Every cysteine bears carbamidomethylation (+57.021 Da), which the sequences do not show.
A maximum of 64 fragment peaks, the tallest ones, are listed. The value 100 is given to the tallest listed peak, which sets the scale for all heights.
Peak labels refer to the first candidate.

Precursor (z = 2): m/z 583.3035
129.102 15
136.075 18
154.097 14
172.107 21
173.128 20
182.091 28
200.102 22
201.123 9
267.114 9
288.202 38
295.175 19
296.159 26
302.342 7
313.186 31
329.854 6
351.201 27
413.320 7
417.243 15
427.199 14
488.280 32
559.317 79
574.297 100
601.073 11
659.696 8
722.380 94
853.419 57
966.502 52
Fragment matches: 288.202 [y2], 417.243 [y3], 488.280 [y4], 559.317 [y5], 722.380 [y6], 853.419 [y7], 966.502 [y8], 200.102 [b2], 313.186 [b3], 182.091 [b2-H2O], 295.175 [b3-H2O], 296.159 [b3-NH3], 427.199 [b4-NH3], 172.107 [a2], 574.297 [parent-H2O(2+)], 136.075 [immonium Y]
Match: QALMYAAELR
Confidence: 0.99
Molecular formula: C51H84N14O15S | Precursor error: -3.2 ppm | Measured neutral mass: 1164.592 Da

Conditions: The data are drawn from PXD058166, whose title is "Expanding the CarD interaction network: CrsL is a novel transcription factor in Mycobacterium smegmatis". organism=Mycolicibacterium smegmatis. The sample: material: cells; genotype: CarD-FLAG; treatment: anhydrotetracycline induction; dose: 1 ng/mL anhydrotetracycline; time: stationary phase (24 h); medium: Middlebrook 7H9 with 0.2% glycerol and 0.05% Tween 80; extract: anti-FLAG immunoprecipitation eluate. Proteolytic enzyme: trypsin. The instrument was Orbitrap Fusion Lumos, and the fragmentation method was HCD.